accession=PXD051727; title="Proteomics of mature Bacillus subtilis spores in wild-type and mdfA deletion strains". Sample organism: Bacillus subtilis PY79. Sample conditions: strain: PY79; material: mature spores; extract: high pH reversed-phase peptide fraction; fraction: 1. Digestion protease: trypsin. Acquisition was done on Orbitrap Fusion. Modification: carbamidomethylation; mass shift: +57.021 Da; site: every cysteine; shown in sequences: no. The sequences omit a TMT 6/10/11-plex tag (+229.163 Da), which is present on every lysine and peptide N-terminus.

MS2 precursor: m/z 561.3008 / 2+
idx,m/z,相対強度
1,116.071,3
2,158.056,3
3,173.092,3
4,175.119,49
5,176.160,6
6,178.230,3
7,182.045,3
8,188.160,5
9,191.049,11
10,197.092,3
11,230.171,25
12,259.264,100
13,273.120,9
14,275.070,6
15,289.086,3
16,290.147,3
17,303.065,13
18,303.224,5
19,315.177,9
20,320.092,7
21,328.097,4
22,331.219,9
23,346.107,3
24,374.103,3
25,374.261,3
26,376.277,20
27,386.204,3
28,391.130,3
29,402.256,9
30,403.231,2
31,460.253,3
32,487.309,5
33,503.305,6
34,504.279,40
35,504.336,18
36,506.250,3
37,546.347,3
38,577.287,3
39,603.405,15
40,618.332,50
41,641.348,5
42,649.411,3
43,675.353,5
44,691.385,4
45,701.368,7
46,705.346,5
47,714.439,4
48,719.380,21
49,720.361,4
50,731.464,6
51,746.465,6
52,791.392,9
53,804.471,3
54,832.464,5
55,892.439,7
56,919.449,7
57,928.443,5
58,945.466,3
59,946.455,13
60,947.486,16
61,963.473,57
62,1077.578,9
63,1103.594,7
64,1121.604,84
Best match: TATDTLDR
Confidence in the match: 0.99
PTMs: only the fixed ones | Elemental formula: C43[13C]4H81N12[15N]O18 | Theoretical neutral mass: 1120.5927 Da | Share of listed intensity explained: 48% | Bonds covered: 7 of 7 | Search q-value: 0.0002 | From protein: Undecaprenyl-diphosphatase (uppP, P94507) | Residues: 147-154 | Taxon: Bacillus subtilis | Precursor neutral mass: 1120.587 Da
What each peak is:
mz,ion
1121.604,precursor
618.332,b4
175.119,y1
504.279,y4
230.171,tag ion
719.380,b5
947.486,b7
402.256,b2
791.392,y7
273.120,y2-NH3
331.219,b1
701.368,b5-H2O
503.305,b3
832.464,b6
303.224,a1
691.385,a5
720.361,y6
804.471,a6
290.147,y2
386.204,y3-NH3
374.261,a2
403.231,y3